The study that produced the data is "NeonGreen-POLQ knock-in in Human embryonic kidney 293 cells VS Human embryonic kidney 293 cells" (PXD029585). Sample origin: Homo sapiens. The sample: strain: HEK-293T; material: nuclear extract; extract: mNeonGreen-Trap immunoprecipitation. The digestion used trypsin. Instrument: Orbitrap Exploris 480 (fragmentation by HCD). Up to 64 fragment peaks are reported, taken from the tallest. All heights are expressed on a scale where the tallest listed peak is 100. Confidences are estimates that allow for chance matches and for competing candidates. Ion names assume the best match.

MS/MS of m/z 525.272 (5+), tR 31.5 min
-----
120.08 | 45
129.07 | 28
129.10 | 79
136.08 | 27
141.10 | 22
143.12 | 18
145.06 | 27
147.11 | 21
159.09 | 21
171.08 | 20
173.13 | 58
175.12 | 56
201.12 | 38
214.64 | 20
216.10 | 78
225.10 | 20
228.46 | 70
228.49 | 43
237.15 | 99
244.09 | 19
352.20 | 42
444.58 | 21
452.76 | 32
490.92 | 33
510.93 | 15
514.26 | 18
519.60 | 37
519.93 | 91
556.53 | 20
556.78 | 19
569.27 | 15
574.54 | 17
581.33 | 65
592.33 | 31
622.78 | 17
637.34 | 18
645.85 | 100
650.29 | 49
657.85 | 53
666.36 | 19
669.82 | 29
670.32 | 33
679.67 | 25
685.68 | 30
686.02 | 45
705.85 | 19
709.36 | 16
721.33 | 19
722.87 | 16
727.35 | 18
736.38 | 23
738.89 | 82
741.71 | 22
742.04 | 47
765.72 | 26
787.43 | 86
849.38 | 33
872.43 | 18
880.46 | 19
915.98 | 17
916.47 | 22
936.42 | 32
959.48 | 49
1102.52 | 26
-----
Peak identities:
159.09 → W immonium
173.13 → a2
175.12 → y1
201.12 → b2
216.10 → internal SGA
452.76 → y7²⁺
581.33 → y9²⁺
637.34 → y10-NH3²⁺
645.85 → y10²⁺
670.32 → internal PWEKE
685.68 → y17³⁺
686.02 → y17³⁺ isotope
709.36 → y18³⁺
738.89 → y11²⁺
741.71 → y19³⁺
742.04 → y19³⁺ isotope
787.43 → y12²⁺
880.46 → y14²⁺
915.98 → y15²⁺
916.47 → b11-H2O
959.48 → y16²⁺
Proposed peptides: {"LSGAAPAHSAADPWEKEHHRLSVR": "confident, 99%"}
Modifications: none
Formula: C114H176N38O34
Matched intensity: 41%
Bond coverage: 13 of 23
From protein: Protein PIMREG (PIMREG, Q9BSJ6)
Residues: 143-166
Residues whose order the peaks leave open: L1-S2, G3-A5, A11-D12, K16-E17, H18-V23